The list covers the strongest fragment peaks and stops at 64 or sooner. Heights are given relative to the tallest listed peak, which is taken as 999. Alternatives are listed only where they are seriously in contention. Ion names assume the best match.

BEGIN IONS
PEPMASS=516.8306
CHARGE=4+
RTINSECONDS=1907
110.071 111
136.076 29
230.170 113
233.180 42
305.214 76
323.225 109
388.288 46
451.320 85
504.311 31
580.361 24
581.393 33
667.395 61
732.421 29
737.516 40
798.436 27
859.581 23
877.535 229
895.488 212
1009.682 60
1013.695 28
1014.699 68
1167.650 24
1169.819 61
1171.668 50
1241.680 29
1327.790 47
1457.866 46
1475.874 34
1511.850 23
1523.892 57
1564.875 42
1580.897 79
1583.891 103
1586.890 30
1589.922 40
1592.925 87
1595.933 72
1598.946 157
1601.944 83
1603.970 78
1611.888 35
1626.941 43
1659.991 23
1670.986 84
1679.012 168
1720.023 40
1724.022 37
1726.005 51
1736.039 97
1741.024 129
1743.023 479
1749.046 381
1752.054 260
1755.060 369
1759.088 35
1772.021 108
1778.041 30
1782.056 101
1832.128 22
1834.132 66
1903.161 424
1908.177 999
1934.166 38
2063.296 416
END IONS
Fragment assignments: y1 at 451.320 | y2 at 580.361 | y3 at 667.395 | y4 at 798.436 | y5 at 895.488 | y6 at 1327.790 | b1 at 737.516 | b2 at 1169.819 | tag ion at 305.214
Assignment: [TMTpro]-K[TMTpro]K[TMTpro]PMSEK[TMTpro] (prob. 0.90)
Monoisotopic mass: 2063.2919 Da; Precursor mass error: +0.7 ppm; Matched intensity: 9%; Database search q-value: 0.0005; Protein match: Mitochondrial poly(A) polymerase (Mtpap, D3ZPN5); Residues: 567-573; Species: Rattus norvegicus; Residues the ladder does not order: none

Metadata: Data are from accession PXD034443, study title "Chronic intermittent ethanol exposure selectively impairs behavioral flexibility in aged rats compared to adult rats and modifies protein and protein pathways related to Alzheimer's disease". The sample analysed here came from Rattus norvegicus. Conditions of this sample: material: hippocampus; time: young adult (8 weeks old at start); tmt mix: ethanol gavage and water gavage rats; fraction: 20. Digestion protease: trypsin. Data were collected on Q Exactive HF.